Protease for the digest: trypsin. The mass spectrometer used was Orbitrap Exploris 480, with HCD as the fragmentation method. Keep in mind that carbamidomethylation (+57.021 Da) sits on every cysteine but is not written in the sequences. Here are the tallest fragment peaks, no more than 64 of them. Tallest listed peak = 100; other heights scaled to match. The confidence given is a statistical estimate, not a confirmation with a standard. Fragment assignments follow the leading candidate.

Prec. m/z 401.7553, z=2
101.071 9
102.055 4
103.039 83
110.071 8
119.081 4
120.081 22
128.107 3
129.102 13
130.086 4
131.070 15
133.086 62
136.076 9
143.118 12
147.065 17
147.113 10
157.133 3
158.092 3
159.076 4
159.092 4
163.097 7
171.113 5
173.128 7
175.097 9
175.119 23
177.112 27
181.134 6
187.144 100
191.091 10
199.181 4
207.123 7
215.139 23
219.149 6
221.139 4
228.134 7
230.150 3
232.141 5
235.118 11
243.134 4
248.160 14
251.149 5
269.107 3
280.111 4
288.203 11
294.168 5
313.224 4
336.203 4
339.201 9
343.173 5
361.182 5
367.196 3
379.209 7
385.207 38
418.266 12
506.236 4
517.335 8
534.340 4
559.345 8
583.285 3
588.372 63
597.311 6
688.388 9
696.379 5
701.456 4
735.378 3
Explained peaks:
mz,ion
147.11,y1
248.16,y2
418.27,y4
517.34,y5
588.37,y6
701.46,y7
215.14,b2
129.10,y1-H2O
130.09,y1-NH3
230.15,y2-H2O
187.14,a2
228.13,int(AVG)
Assignment: TIAVGLTK (confident)
Formula: C36H67N9O11 | Share of listed intensity explained: 32% | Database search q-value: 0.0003 | Order taken from the database: G5-L6